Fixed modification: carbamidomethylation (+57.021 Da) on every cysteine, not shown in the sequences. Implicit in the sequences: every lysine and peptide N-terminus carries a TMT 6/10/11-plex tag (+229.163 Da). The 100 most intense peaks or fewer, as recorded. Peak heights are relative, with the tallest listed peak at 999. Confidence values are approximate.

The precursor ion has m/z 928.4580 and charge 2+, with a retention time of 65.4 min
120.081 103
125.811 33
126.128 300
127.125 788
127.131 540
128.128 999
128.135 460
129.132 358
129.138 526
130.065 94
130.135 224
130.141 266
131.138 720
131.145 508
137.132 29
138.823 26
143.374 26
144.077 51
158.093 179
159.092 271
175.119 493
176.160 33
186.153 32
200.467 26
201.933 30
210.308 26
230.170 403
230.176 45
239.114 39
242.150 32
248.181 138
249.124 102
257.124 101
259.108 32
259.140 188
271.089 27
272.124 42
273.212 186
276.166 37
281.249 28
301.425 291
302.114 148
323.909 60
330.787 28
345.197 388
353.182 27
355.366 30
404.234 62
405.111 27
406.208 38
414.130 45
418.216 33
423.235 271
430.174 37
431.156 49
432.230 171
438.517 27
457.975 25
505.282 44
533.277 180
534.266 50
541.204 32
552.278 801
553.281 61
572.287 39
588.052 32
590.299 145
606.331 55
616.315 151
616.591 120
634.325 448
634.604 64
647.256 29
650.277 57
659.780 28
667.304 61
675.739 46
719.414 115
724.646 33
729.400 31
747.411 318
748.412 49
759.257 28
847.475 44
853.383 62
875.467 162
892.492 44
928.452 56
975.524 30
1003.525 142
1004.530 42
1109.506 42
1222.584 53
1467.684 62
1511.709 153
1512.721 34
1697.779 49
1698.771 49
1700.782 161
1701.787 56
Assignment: DSTTLQQWDEFTR - 99%
Modified residues: only the fixed ones
Molecular formula: C78[13C]4H123N20[15N]O28
Theoretical neutral mass: 1854.8951 Da
Precursor error: +3.4 ppm
Explained intensity: 82%
Bonds covered: 12 of 12
Order not fixed by the main ion series: none
Labelled peaks: reporter 128.128, y4 552.278, reporter 127.125, reporter 131.138, reporter 127.131, reporter 129.138, reporter 131.145, y1 175.119, reporter 128.135, b4 634.325, intact tag 230.170, b1 345.197, reporter 129.132, b5 747.411, reporter 126.128, imm. W 159.092, y3 423.235, reporter 130.141, reporter 130.135, y2-NH3 259.140, b3 533.277, y1-NH3 158.093, b2 432.230, b6 875.467, y12 1511.709, b4-H2O 616.315, int. WD 302.114, b7 1003.525, a5 719.414, imm. F 120.081, int. FT 249.124, int. QQ 257.124, a2 404.234, y6 853.383, y4+i 553.281, y5 667.304, y5-NH3 650.277, prec²⁺ 928.452, a4 606.331, y9 1222.584, y4-H2O 534.266, b5+i 748.412, int. WDE 431.156, a6 847.475, a3 505.282, y8 1109.506, b7+i 1004.530, y3-NH3 406.208, int. QWD 430.174, y2 276.166, y12+i 1512.721, int. LQ 242.150, b5-H2O 729.400, a7 975.524

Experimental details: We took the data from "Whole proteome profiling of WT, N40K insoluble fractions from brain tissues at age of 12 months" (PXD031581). Origin (species): Mus musculus. Sample conditions: run type: fraction series; material: hippocampus; time: 12 months of age; extract: RIPA-insoluble fraction (8 M urea, 2% SDS); tmt mix: wild type and N40K transgenic; fraction: 35. Proteolysis was carried out with trypsin. Data were collected with HCD fragmentation on Q Exactive HF.